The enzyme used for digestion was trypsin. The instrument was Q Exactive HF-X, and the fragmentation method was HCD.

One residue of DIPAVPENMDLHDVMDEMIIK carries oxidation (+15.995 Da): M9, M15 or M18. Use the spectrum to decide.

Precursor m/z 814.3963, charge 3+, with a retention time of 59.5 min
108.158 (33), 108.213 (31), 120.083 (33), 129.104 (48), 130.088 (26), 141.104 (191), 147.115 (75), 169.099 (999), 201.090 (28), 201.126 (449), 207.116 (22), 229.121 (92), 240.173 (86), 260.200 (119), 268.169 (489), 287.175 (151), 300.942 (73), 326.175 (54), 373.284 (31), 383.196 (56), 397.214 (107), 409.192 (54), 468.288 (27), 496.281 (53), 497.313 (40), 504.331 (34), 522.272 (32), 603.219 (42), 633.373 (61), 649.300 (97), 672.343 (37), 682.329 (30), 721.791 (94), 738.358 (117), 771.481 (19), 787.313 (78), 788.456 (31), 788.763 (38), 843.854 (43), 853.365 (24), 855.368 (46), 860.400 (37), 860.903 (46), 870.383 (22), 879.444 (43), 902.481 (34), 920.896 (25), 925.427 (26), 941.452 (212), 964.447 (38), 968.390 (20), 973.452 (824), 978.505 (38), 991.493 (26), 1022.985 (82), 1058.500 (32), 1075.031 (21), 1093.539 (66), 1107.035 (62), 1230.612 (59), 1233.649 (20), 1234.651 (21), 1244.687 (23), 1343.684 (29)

The modified site is M9, giving DIPAVPENM(ox)DLHDVMDEMIIK. The evidence from y7 at 879.444, y9 at 1093.539 and y10 at 1230.612 fits M9 and not M15. For y5 at 633.373, y9 at 1093.539 and y10 at 1230.612, M9 gives a match and placement on M18 gives none.

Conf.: 99%
Labelled peaks: y16++ at 973.452, int PAV at 268.169, a2 at 201.126, y16-CH4SO++ at 941.452, y2 at 260.200, y19+++ at 738.358, b4 at 397.214, b2 at 229.121, y17++ at 1022.985, y1 at 147.115, y9 at 1093.539, y19++ at 1107.035, y5 at 633.373, y10 at 1230.612, b3 at 326.175, b5 at 496.281, y1-H2O at 129.104, y14++ iso1 at 860.903, y7 at 879.444, int PENM(ox)D at 603.219, y8 at 978.505, y16-H2O++ at 964.447, y14++ at 860.400, y11++ at 672.343, y4 at 504.331, y18++ at 1058.500, y3 at 373.284, y11 at 1343.684, a5 at 468.288, y1-NH3 at 130.088, y19-CH4SO++ at 1075.031